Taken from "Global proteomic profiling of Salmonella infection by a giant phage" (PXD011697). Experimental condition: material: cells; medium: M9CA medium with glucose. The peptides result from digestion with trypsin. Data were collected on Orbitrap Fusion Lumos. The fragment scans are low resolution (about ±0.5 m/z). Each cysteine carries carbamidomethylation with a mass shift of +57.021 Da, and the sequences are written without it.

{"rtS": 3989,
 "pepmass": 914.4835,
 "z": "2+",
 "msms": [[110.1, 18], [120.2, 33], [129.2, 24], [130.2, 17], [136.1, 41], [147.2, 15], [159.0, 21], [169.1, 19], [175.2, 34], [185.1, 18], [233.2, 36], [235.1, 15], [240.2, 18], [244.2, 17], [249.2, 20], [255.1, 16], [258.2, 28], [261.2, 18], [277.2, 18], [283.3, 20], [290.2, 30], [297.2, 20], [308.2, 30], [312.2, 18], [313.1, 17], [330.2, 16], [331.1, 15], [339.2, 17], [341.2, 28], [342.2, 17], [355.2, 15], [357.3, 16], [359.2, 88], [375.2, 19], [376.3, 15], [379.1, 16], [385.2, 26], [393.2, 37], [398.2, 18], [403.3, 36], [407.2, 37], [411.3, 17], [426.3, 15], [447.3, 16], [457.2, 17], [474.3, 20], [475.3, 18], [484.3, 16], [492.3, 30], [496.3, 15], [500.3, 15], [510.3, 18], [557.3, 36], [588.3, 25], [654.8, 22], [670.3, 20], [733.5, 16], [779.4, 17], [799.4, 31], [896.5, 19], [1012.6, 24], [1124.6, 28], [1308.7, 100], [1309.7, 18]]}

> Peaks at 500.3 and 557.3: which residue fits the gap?
The residue matching the gap of 57.0 is glycine (G), residue mass 57.0.

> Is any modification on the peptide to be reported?
None to report.

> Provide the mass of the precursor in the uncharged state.
Mass (neutral) 1826.952 Da, computed as (m/z − 1.00728) × 2.

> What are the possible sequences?
- IGSYVPAQNVEIGPIDR (95%)

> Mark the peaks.
y1+ = 175.2; y2+ = 290.2; y3+ = 403.3; y4+ = 500.3; y5+ = 557.3; y7+ = 799.4; y9+ = 1012.6; y12+ = 1308.7; b3+ = 258.2; y3-H2O+ = 385.2; b3-H2O+ = 240.2; a4+ = 393.2; a5+ = 492.3; y6+ or b7-H2O+ = 670.3; immonium Y = 136.1; y12+ 13C = 1309.7

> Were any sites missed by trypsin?
It has none.